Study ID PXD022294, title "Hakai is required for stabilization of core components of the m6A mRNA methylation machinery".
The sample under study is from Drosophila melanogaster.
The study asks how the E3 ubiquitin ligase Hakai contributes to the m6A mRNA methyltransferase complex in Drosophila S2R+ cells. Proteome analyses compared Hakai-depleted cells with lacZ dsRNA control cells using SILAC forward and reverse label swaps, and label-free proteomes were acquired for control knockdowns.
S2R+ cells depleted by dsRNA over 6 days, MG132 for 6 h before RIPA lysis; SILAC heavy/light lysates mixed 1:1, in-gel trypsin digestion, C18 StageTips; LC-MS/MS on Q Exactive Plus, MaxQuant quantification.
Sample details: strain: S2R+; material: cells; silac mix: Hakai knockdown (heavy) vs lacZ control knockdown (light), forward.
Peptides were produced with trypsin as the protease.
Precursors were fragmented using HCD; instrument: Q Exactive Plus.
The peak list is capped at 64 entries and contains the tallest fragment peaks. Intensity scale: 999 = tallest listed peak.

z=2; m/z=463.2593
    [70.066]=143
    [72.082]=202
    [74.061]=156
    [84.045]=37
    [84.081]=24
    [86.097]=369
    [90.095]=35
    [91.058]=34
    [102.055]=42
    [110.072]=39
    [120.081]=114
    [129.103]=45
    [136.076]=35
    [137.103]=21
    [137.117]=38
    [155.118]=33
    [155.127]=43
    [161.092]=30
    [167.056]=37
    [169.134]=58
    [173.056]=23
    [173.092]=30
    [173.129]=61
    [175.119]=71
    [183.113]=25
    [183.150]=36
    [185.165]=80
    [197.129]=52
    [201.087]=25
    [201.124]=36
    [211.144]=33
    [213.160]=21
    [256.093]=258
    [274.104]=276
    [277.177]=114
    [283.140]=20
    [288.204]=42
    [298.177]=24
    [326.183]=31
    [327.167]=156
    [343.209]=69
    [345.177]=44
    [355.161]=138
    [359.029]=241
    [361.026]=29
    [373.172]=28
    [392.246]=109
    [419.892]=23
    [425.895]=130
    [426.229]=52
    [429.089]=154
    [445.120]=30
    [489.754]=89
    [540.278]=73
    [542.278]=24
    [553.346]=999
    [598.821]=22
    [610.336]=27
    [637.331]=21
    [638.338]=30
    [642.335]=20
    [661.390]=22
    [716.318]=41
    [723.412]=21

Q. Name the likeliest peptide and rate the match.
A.
#1 GDTVPLPAR | 0.95

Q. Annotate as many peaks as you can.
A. 553.35 y5, 86.10 imm(L/I), 274.10 b3, 256.09 b3-H2O, 72.08 imm(V), 74.06 imm(T), 70.07 imm(P), 355.16 b4-H2O, 277.18 y5^2+, 175.12 y1, 343.21 y3, 173.13 internal-TV-CO, 169.13 internal-VP-CO, 197.13 internal-VP, 345.18 a4, 201.12 internal-TV, 183.15 internal-PL-CO, 211.14 internal-PL, 326.18 y3-NH3, 373.17 b4, 183.11 internal-TV-H2O, 298.18 internal-TVP, 173.06 b2

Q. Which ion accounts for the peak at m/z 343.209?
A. What appears at m/z 343.209 is y3, namely the last 3 residues (PAR), charge 1+.

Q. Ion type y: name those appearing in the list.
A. y1, y3 and y5.

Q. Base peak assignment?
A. m/z 553.346, ion y5, the last 5 residues (PLPAR), charge 1+.

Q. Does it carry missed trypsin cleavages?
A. No, none.